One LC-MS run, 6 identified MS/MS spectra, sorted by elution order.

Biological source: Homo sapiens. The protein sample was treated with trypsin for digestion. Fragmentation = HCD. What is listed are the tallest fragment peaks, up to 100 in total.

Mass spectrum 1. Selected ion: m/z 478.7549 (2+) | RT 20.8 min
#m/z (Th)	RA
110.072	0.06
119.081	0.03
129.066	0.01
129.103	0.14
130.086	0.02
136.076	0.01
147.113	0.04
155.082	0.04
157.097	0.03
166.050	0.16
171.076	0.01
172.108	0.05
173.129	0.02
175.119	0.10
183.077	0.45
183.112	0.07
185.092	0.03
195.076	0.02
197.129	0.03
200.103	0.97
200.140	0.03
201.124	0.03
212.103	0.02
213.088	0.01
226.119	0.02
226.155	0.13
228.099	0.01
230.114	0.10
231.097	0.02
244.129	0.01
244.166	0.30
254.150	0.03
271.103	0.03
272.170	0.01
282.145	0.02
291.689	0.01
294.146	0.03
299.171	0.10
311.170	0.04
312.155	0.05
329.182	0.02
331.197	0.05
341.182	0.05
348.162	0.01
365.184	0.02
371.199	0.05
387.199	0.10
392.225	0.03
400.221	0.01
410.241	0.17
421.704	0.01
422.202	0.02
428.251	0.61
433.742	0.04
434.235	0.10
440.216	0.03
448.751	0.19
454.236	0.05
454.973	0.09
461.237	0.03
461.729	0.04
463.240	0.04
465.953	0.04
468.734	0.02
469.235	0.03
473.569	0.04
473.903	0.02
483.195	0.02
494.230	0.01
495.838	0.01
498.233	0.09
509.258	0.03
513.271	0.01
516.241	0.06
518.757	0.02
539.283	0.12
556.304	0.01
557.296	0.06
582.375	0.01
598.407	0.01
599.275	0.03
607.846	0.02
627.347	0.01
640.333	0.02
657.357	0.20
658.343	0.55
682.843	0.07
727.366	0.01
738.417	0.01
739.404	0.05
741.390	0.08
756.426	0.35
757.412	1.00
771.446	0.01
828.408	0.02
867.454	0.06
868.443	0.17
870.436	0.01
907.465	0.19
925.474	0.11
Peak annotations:
m/z 147.113: y1
m/z 244.166: y2
m/z 331.197: y3
m/z 428.251: y4
m/z 557.296: y5
m/z 658.343: y6
m/z 757.412: y7
m/z 200.103: b2
m/z 299.171: b3
m/z 400.221: b4
m/z 129.103: y1-H2O
m/z 130.086: y1-NH3
m/z 226.155: y2-H2O
m/z 410.241: y4-H2O
m/z 539.283: y5-H2O
m/z 640.333: y6-H2O
m/z 739.404: y7-H2O
m/z 867.454: y8-H2O
m/z 868.443: y8-NH3
m/z 434.235: y8-H2O++
m/z 183.077: b2-NH3
m/z 282.145: b3-NH3
m/z 172.108: a2
m/z 157.097: internal PS-CO
m/z 173.129: internal VT-CO
m/z 183.112: internal VT-H2O
m/z 185.092: internal PS
m/z 201.124: internal VT
m/z 213.088: internal TQ[Deamidated]-H2O
m/z 231.097: internal TQ[Deamidated]
m/z 311.170: internal QVT-H2O
m/z 329.182: internal QVT
Suggested sequence: AQVTQ[Deamidated]PSPK
Est. probability: 0.90
Source protein: Doublecortin domain-containing protein 2B (DCDC2B, A2VCK2) | Protein positions: 244-252

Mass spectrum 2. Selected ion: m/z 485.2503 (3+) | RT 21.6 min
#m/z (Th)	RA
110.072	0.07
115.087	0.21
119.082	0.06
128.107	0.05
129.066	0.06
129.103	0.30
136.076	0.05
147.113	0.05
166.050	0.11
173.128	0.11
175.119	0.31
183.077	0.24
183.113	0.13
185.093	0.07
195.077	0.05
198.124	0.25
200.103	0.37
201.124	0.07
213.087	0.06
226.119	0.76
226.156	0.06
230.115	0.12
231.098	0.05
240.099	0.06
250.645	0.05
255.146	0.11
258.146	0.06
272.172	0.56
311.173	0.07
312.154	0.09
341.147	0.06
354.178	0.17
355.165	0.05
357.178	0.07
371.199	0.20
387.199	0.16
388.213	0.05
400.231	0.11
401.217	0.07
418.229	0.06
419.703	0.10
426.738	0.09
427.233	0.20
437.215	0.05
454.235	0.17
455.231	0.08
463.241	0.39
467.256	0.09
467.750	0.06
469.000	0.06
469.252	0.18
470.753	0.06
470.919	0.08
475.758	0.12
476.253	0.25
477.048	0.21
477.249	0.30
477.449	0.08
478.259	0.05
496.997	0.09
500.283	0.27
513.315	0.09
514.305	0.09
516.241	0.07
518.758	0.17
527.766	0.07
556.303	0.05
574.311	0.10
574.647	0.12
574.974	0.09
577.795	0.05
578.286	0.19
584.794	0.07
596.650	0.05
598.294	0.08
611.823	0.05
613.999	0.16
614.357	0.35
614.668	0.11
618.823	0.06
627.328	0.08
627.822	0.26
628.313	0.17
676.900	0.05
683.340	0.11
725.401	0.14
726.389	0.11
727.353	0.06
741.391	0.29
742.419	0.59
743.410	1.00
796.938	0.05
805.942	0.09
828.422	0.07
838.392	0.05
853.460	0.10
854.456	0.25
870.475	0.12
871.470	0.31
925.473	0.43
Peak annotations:
m/z 175.119: y1
m/z 387.199: y3
m/z 516.241: y4
m/z 741.391: y6
m/z 371.199: y6++
m/z 828.422: y7
m/z 925.473: y8
m/z 463.241: y8++
m/z 527.766: y9++
m/z 578.286: y10++
m/z 627.822: y11++
m/z 200.103: b2
m/z 454.235: y8-H2O++
m/z 518.758: y9-H2O++
m/z 683.340: y12-NH3++
m/z 183.077: b2-NH3
Suggested sequence: AQVTQ[Deamidated]PSPKEPDR
Est. probability: 0.95
Source protein: Doublecortin domain-containing protein 2B (DCDC2B, A2VCK2) | Protein positions: 244-256
Looks chimeric with: PQQTIQPR, 2+, precursor 484.27. Ions: b2 226.119, y2 272.172, b3 354.178, y3 400.231, y4 513.315, y6 742.419, y7 870.475

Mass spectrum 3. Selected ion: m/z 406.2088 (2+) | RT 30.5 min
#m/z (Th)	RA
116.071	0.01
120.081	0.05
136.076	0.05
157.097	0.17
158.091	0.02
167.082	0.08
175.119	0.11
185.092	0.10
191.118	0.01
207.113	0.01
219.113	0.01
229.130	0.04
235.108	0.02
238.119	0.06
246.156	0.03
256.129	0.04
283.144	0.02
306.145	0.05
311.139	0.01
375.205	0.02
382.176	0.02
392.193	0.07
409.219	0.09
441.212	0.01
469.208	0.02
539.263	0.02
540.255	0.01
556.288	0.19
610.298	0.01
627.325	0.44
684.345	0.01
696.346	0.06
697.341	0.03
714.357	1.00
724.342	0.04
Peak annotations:
m/z 175.119: y1
m/z 246.156: y2
m/z 409.219: y3
m/z 556.288: y4
m/z 627.325: y5
m/z 714.357: y6
m/z 185.092: b2
m/z 256.129: b3
m/z 158.091: y1-NH3
m/z 229.130: y2-NH3
m/z 392.193: y3-NH3
m/z 539.263: y4-NH3
m/z 610.298: y5-NH3
m/z 696.346: y6-H2O
m/z 167.082: b2-H2O
m/z 238.119: b3-H2O
m/z 157.097: a2
m/z 191.118: internal AF-CO
m/z 207.113: internal YA-CO
m/z 219.113: internal AF
m/z 235.108: internal YA
m/z 283.144: internal FY-CO
m/z 306.145: internal SAF
m/z 311.139: internal FY
m/z 382.176: internal AFY
m/z 469.208: internal SAFY
m/z 120.081: imm(F)
m/z 136.076: imm(Y)
Suggested sequence: PSAFYAR
Est. probability: 0.99
Source protein: Doublecortin domain-containing protein 2B (DCDC2B, A2VCK2) | Protein positions: 259-265

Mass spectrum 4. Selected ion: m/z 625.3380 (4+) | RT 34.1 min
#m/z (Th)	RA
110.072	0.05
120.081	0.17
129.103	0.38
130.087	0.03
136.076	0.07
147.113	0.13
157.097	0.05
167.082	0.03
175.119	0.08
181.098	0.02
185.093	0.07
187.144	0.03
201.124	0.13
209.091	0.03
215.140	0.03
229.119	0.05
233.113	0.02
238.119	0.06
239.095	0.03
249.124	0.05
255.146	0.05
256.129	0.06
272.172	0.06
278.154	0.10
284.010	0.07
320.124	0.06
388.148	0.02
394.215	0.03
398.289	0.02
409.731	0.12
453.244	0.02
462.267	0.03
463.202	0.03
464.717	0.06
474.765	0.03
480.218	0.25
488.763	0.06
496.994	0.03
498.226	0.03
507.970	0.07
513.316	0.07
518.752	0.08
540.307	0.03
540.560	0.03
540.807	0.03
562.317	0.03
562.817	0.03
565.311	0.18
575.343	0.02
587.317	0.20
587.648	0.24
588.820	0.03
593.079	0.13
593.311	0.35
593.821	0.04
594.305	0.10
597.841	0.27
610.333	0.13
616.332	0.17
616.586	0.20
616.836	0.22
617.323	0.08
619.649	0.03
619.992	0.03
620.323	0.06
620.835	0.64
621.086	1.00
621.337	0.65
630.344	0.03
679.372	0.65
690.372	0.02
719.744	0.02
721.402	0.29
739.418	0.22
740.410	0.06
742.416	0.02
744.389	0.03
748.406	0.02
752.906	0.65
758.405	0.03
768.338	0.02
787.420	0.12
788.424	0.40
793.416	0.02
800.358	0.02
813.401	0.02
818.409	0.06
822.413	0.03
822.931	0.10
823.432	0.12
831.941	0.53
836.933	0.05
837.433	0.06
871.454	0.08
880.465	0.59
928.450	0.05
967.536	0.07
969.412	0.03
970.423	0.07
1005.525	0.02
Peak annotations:
m/z 175.119: y1
m/z 272.172: y2
m/z 513.316: y4
m/z 742.416: y6
m/z 967.536: y8
m/z 562.317: y9++
m/z 597.841: y10++
m/z 679.372: y11++
m/z 453.244: y11+++
m/z 752.906: y12++
m/z 788.424: y13++
m/z 831.941: y14++
m/z 880.465: y15++
m/z 587.317: y15+++
m/z 719.744: y18+++
m/z 593.079: y20++++
m/z 498.226: b4
m/z 739.418: b6
m/z 255.146: y2-NH3
m/z 744.389: y12-NH3++
m/z 822.931: y14-H2O++
m/z 823.432: y14-NH3++
m/z 871.454: y15-H2O++
m/z 209.091: b2-H2O
m/z 480.218: b4-H2O
m/z 593.311: b5-H2O
m/z 721.402: b6-H2O
m/z 409.731: b7-H2O++
m/z 488.763: b9-H2O++
m/z 620.835: precursor-H2O++++
m/z 621.086: precursor-NH3++++
m/z 157.097: internal PS-CO
m/z 167.082: internal PS-H2O
m/z 185.093: internal PS
m/z 187.144: internal TI-CO
m/z 215.140: internal TI
m/z 238.119: internal PSA-H2O
m/z 256.129: internal PSA
m/z 398.289: internal RIK
m/z 120.081: imm(F)
m/z 136.076: imm(Y)
m/z 562.817: y9++ 13C
m/z 587.648: y15+++ 13C
m/z 621.337: precursor-NH3++++ 13C
Suggested sequence: EPDRIKPSAFYARPQQTIQPR
Est. probability: 0.99
Source protein: Doublecortin domain-containing protein 2B (DCDC2B, A2VCK2) | Protein positions: 253-273

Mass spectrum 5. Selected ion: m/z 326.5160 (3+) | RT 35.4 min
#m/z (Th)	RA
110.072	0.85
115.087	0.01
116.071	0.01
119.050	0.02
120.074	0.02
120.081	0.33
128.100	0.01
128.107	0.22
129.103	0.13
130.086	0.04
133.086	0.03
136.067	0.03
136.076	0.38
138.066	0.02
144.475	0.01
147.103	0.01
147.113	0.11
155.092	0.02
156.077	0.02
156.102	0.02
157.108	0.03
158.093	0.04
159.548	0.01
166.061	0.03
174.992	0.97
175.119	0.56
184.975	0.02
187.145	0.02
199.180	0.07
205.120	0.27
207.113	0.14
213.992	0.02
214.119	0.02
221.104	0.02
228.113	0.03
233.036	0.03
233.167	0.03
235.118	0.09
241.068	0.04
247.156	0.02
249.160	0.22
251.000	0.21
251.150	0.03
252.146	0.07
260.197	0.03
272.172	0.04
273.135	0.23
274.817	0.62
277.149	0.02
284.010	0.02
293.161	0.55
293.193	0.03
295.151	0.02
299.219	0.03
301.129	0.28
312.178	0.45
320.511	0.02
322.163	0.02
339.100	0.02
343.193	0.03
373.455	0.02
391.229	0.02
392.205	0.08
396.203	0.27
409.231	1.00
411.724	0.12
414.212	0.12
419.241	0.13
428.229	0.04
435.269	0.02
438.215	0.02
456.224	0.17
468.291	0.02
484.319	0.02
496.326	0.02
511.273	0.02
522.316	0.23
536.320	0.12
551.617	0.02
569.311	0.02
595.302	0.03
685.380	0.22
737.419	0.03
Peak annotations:
m/z 175.119: y1
m/z 312.178: y2
m/z 409.231: y3
m/z 205.120: y3++
m/z 522.316: y4
m/z 685.380: y5
m/z 343.193: y5++
m/z 411.724: y6++
m/z 274.817: y6+++
m/z 156.102: b1
m/z 293.161: b2
m/z 456.224: b3
m/z 569.311: b4
m/z 157.108: y1-H2O
m/z 158.093: y1-NH3
m/z 295.151: y2-NH3
m/z 392.205: y3-NH3
m/z 438.215: b3-H2O
m/z 128.107: a1
m/z 428.229: a3
m/z 320.511: precursor-H2O+++
m/z 235.118: internal PH
m/z 273.135: internal HY-CO
m/z 301.129: internal HY
m/z 414.212: internal HYL
m/z 110.072: imm(H)
m/z 136.076: imm(Y)
Suggested sequence: [Acetyl]-LHYLPHR
Est. probability: 0.99
Source protein: Doublecortin domain-containing protein 2B (DCDC2B, A2VCK2) | Protein positions: 88-94

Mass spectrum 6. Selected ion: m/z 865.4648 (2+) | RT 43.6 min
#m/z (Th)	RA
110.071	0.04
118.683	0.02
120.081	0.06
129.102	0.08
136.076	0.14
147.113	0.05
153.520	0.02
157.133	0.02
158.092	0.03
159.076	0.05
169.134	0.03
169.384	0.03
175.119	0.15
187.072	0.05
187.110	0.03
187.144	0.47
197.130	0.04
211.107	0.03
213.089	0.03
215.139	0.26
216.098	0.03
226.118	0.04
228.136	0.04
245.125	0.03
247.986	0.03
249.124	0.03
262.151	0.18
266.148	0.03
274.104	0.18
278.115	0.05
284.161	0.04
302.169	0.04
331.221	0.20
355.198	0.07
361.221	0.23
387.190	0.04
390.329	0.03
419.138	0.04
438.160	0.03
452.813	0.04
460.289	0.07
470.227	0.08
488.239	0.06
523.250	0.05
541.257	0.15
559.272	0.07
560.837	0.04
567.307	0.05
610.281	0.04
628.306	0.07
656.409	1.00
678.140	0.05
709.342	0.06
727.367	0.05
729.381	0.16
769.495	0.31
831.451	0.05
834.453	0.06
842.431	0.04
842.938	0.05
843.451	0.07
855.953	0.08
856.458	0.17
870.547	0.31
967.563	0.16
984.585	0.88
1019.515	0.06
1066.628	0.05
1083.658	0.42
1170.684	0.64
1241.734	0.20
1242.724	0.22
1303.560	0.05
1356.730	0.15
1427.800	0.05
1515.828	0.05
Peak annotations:
m/z 175.119: y1
m/z 262.151: y2
m/z 361.221: y3
m/z 460.289: y4
m/z 656.409: y6
m/z 769.495: y7
m/z 870.547: y8
m/z 984.585: y9
m/z 1083.658: y10
m/z 1170.684: y11
m/z 1241.734: y12
m/z 215.139: b2
m/z 302.169: b3
m/z 488.239: b5
m/z 559.272: b6
m/z 158.092: y1-NH3
m/z 245.125: y2-NH3
m/z 967.563: y9-NH3
m/z 1066.628: y10-NH3
m/z 197.130: b2-H2O
m/z 284.161: b3-H2O
m/z 355.198: b4-H2O
m/z 470.227: b5-H2O
m/z 541.257: b6-H2O
m/z 727.367: b8-H2O
m/z 187.144: a2
m/z 856.458: precursor-NH3++
m/z 159.076: internal SA
m/z 187.072: internal AD
m/z 187.110: internal SV
m/z 216.098: internal NT
m/z 274.104: internal SAD
m/z 387.190: internal LSAD
Suggested sequence: TLSADASVNTLPVVVSR via the M+1 peak
Est. probability: 0.90
Source protein: La-related protein 4B (LARP4B, Q92615) | Protein positions: 566-582